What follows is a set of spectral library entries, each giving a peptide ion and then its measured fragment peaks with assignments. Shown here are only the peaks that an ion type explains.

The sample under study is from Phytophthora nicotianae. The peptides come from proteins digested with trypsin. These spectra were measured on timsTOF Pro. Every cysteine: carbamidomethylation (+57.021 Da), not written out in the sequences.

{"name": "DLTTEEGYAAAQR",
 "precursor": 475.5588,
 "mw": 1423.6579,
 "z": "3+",
 "mz": [229.120, 303.179, 374.217, 413.205, 445.255, 516.294, 539.252, 542.251, 548.260, 560.256, 689.306, 728.313, 736.378, 891.380, 962.424, 994.466],
 "intensity": [4, 5, 26, 12, 91, 100, 9, 8, 5, 13, 9, 22, 88, 18, 6, 48],
 "ion": ["b2+", "y2+", "y3+", "b4-H2O+", "y4+", "y5+", "y10-H2O++", "b5-H2O+", "y10++", "b5+", "b6+", "b7-H2O+", "y7+", "b8-H2O+", "b9-H2O+", "y9+"]}
Confidence: almost certain

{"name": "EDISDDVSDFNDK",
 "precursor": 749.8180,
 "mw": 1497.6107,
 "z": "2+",
 "mz": [245.080, 262.141, 318.096, 358.161, 376.185, 427.189, 445.197, 523.257, 638.283, 657.240, 725.311, 740.812, 746.326, 756.312, 774.314, 824.377, 861.351, 939.408, 1054.433, 1124.450, 1141.468, 1236.544, 1254.554, 1498.630],
 "intensity": [11, 3, 2, 8, 7, 5, 9, 10, 19, 23, 88, 18, 4, 12, 11, 22, 3, 28, 39, 6, 100, 7, 34, 79],
 "ion": ["b2+", "y2+", "int. SDD", "b3+", "y3+", "b4-H2O+", "b4+", "y4+", "y5+", "b6-H2O+", "y6+", "p-H2O++", "a7+", "b7-H2O+", "b7+", "y7+", "b8+", "y8+", "y9+", "y10-NH3+", "y10+", "y11-H2O+", "y11+", "p+"]}
Confidence: almost certain